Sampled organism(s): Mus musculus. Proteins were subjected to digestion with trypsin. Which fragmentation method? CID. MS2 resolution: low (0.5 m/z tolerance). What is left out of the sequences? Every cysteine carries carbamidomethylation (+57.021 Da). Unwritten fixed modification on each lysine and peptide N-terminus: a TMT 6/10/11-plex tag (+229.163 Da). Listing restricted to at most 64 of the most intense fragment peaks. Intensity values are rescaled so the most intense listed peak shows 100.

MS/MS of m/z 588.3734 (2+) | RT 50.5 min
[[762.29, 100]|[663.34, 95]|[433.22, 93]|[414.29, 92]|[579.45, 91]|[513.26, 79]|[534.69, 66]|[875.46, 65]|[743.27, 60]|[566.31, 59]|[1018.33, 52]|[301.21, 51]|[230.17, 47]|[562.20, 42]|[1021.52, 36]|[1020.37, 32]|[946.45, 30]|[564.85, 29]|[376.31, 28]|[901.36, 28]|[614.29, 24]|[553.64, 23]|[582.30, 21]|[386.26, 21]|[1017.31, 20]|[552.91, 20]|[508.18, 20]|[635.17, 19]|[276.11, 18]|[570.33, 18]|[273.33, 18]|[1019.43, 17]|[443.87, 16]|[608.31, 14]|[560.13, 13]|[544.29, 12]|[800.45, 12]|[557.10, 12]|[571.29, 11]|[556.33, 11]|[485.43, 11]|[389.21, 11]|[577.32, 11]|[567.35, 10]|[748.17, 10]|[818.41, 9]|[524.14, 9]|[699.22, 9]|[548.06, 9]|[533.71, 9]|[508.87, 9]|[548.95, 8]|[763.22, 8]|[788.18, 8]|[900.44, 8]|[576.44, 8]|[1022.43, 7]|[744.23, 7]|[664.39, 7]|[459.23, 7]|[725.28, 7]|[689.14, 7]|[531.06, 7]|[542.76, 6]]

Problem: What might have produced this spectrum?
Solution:
* AIVTEGK | 99%

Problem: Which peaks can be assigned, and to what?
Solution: y5 762.29; y4 663.34; y2 433.22; b2 414.29; precursor-H2O^2 579.45; b3 513.26; y6 875.46; b5 743.27; b1 301.21; y3 562.20; y1 376.31; b4 614.29; a2 386.26; y3-H2O 544.29; b6 800.45; a3 485.43; y5 isotope 763.22; y4 isotope 664.39; b5-H2O 725.28

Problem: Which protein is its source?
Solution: Calsyntenin-2 (Clstn2, Q9ER65), residues 169 to 175.